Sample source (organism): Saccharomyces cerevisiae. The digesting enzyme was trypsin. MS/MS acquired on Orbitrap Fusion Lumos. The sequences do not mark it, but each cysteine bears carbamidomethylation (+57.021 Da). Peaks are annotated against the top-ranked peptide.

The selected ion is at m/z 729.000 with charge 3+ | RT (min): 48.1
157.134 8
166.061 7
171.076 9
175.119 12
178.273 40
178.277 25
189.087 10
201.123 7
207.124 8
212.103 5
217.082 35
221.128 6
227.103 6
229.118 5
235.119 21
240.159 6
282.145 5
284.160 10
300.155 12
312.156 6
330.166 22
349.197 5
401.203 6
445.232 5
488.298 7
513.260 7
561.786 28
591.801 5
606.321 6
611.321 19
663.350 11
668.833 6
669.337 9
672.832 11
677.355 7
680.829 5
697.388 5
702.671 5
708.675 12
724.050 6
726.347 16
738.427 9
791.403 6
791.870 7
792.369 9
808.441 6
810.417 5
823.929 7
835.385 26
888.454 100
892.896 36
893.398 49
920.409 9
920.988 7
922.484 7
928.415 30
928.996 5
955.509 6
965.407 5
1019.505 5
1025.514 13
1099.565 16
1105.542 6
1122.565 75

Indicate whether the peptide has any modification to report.
Modifications to report: none.

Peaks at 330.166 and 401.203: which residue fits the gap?
Peak-to-peak difference 71.037; matches alanine (A), residue mass 71.037.

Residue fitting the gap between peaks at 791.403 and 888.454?
gap=97.051; residue=proline (P); residue mass=97.053

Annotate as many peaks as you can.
[(175.119, "y1"), (189.087, "a2"), (201.123, "internal DL-28"), (207.124, "internal PH-28"), (212.103, "internal PN"), (217.082, "b2"), (229.118, "internal DL"), (235.119, "internal PH"), (300.155, "internal DLA"), (312.156, "b3-18"), (330.166, "b3"), (401.203, "b4"), (513.260, "y10^2"), (561.786, "y11^2"), (606.321, "y6"), (611.321, "y12^2"), (668.833, "y13^2"), (677.355, "y7"), (726.347, "y14^2"), (791.403, "y8"), (791.870, "y15^2"), (792.369, "y15^2 iso1"), (835.385, "y16^2"), (888.454, "y9"), (892.896, "y17^2"), (893.398, "y17^2 iso1"), (928.415, "y18^2"), (1025.514, "y10"), (1105.542, "y11-17"), (1122.565, "y11")]

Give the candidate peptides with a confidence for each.
* TDLADSMDDVPHPNASAVSSR | 99%

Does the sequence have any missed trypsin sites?
None present.

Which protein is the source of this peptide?
DNA replication licensing factor MCM3 (MCM3, P24279), residues 130 to 150.

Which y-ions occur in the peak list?
y1, y6, y7, y8, y9, y10, y11, y12, y13, y14, y15, y16, y17 and y18.